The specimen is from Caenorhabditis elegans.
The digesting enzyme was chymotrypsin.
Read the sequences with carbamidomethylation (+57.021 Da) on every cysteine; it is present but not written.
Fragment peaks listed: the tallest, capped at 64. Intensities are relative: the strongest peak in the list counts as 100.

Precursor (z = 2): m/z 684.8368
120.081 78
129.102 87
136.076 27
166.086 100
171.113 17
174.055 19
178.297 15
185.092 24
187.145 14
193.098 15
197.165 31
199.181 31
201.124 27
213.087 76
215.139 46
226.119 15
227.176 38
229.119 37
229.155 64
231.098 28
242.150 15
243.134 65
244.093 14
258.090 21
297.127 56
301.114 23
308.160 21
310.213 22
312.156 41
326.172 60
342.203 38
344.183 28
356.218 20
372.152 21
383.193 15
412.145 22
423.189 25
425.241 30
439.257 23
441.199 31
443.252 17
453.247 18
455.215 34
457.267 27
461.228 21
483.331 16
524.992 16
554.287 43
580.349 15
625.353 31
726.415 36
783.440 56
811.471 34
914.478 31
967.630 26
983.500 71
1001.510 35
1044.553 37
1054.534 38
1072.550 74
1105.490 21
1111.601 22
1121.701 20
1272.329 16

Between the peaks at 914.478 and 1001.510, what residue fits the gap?
The residue matching the gap of 87.032 is serine (S), residue mass 87.032.

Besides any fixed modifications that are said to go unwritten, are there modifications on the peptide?
No, there is none to report.

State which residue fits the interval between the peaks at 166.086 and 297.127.
Taking the difference yields 131.041, in agreement with methionine (M), residue mass 131.040.

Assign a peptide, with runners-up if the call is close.
#1 KIIQNEGMSAMF - almost certain

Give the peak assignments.
120.081: F immonium | 166.086: y1+ | 297.127: y2+ | 301.114: internal NEG | 372.152: internal QNE | 483.331: b4+ | 580.349: b5-NH3+ | 726.415: b6+ | 783.440: b7+ | 914.478: b8+ | 983.500: b9-H2O+ | 1001.510: b9+ | 1044.553: a10+ | 1054.534: b10-H2O+ | 1072.550: b10+

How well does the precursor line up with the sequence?
Computed m/z 684.8361, giving +1.0 ppm error.

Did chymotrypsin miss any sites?
Missed sites: 0.

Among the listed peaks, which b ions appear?
b4, b6, b7, b8, b9 and b10.

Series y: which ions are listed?
y1 and y2.